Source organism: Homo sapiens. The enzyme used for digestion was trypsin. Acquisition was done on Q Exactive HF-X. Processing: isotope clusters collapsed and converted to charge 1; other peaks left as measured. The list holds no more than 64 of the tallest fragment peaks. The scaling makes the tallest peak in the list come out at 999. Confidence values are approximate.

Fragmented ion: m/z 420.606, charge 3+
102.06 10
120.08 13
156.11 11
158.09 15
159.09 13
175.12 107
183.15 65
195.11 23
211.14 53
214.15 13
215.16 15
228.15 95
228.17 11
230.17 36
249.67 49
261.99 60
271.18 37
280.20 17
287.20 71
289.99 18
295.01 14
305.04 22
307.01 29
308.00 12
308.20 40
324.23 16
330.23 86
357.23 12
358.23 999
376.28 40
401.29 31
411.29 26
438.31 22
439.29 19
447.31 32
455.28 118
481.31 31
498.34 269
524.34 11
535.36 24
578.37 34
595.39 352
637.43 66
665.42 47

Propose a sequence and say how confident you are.
[TMT6plex]-GAPPLPPILR
Est. probability: 99%

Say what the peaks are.
175.12 is y1; 401.29 is y3; 498.34 is y4; 249.67 is y4 2+; 595.39 is y5; 287.20 is b1; 358.23 is b2; 455.28 is b3; 665.42 is b5; 158.09 is y1-NH3; 271.18 is y2-NH3; 481.31 is y4-NH3; 578.37 is y5-NH3; 330.23 is a2; 637.43 is a5; 183.15 is internal PL-CO; 195.11 is internal PP; 211.14 is internal PL; 308.20 is internal PPL; 324.23 is internal PIL; 230.17 is tag ion

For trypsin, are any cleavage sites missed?
None were missed.

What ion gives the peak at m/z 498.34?
m/z 498.34 is y4: the last 4 residues (PILR), charge 1+.

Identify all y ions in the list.
y1, y3, y4 and y5.

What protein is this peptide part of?
WAS/WASL-interacting protein family member 2 (WIPF2, Q8TF74), residues 431 to 440.